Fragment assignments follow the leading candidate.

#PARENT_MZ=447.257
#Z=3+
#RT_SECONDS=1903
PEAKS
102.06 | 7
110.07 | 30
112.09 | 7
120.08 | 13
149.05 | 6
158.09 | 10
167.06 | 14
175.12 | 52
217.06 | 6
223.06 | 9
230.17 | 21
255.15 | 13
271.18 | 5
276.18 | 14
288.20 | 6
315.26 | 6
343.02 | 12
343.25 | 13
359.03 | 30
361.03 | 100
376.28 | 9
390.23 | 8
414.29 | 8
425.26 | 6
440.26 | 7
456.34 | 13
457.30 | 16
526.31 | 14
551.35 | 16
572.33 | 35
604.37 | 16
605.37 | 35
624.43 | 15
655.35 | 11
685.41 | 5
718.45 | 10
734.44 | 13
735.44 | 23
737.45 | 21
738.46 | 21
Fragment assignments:
- 175.12: y1
- 288.20: y2
- 425.26: y3
- 526.31: y4
- 655.35: y5
- 343.25: b1
- 457.30: b2
- 572.33: b3
- 685.41: b4
- 158.09: y1-NH3
- 271.18: y2-NH3
- 255.15: y4-NH3++
- 315.26: a1
- 102.06: E immonium
- 110.07: H immonium
- 112.09: R-NH3 immonium
- 230.17: intact tag
Best hit: (tmt)-INDLETHLR
Assignment confidence: 0.99
Elemental formula: C55[13C]4H99N16[15N]O18
Theoretical neutral mass: 1338.7459 Da
Explained intensity: 38%
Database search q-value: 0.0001
Protein: Centrosomal protein 290 (Cep290, A0A0G2K929)
Organism: Rattus norvegicus
Residues whose order the peaks leave open: none

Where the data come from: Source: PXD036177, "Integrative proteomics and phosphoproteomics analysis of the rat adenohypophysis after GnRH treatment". In terms of species, the sample is from Rattus norvegicus. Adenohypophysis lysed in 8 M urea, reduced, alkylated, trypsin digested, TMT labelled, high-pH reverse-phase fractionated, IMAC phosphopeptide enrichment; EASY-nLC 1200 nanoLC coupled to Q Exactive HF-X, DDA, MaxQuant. Recorded for this sample: material: adenohypophysis; multiplexed conditions: negative control and GnRH (gonadorelin) treated. The digestion used trypsin. Acquired with HCD fragmentation.